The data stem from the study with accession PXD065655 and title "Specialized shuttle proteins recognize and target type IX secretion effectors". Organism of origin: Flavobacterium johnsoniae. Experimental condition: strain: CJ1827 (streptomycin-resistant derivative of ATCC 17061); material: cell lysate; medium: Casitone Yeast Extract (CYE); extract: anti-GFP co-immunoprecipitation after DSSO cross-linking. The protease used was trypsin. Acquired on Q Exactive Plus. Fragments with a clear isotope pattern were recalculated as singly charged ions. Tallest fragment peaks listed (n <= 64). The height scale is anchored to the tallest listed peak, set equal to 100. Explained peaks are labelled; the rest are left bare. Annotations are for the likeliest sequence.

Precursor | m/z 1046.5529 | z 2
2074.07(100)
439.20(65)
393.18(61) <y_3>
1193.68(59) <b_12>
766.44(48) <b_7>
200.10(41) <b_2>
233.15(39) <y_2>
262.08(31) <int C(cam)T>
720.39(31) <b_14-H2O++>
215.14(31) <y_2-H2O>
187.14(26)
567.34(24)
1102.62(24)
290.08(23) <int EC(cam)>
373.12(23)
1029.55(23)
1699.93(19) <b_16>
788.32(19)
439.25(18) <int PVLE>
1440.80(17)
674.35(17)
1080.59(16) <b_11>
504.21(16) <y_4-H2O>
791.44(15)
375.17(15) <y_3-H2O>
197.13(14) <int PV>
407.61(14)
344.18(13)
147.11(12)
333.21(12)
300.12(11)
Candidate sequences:
  AQKPVLELGSGIYTIEC(cam)TI, 0.90
Theoretical neutral mass: 2091.0922 Da
Bond coverage: 6 of 18
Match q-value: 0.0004
Protein match: alpha-L-rhamnosidase (Fjoh_4085, A5FCH3)
Residues: 908-926
Taxon: Flavobacterium johnsoniae
Stretches of unproven order: A1-Q2, K3-E7, L8-G11, Y13-E16, T18-I19